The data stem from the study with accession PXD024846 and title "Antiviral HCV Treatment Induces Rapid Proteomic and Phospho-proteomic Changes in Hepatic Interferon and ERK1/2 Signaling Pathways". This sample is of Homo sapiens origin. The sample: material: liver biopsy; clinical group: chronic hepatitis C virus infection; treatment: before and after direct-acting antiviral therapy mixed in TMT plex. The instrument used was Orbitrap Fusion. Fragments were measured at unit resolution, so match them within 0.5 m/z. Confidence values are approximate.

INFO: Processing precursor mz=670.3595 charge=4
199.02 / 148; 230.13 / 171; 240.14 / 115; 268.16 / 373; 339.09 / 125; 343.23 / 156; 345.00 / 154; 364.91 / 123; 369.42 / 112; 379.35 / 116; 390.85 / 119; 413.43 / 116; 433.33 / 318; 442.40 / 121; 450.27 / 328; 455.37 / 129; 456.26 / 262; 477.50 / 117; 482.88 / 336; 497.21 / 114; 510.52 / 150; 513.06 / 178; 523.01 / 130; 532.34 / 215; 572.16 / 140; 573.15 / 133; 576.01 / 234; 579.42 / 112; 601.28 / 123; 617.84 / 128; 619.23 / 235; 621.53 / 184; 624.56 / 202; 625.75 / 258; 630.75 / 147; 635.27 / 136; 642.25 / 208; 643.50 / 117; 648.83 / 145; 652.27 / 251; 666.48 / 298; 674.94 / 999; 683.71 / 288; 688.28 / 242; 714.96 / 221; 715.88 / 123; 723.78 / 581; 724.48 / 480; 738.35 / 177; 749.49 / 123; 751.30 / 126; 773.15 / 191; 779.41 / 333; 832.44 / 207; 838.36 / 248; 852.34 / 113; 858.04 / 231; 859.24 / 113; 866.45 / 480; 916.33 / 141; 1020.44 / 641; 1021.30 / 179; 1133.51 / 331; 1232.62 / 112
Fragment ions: 433.33 is y2, 532.34 is y3, 723.78 is y11^2, 482.88 is y11^3, 343.23 is b1, 456.26 is b2, 619.23 is b3, 779.41 is b4, 866.45 is b5, 1020.44 is b7, 1133.51 is b8, 1232.62 is b9, 738.35 is y5-H3PO4, 674.94 is y11-H3PO4^2, 714.96 is y11-H2O^2, 751.30 is b12^2 or a4, 1021.30 is b7+i
Best hit: (tmt)-IIYC(cam)SPGLVPTANLNHS(ph)VGK(tmt)
Conf.: very strong, 99%
Runners-up: none in contention
Modified residues: a TMT 6/10/11-plex tag on the N-terminus, carbamidomethylation on C4, phosphorylation on S17 and a TMT 6/10/11-plex tag on K20 | Chemical formula: C111[13C]8H195N28[15N]2O35PS | Monoisotopic mass: 2677.4069 Da | Share of listed intensity explained: 41% | From protein: GATOR2 complex protein WDR24 (WDR24, Q96S15) | Position in protein: 454-473 | Taxon: Homo sapiens | Neutral mass: 2677.409 Da | Residues the ladder does not order: P6-G7, P10-S17, G19-K20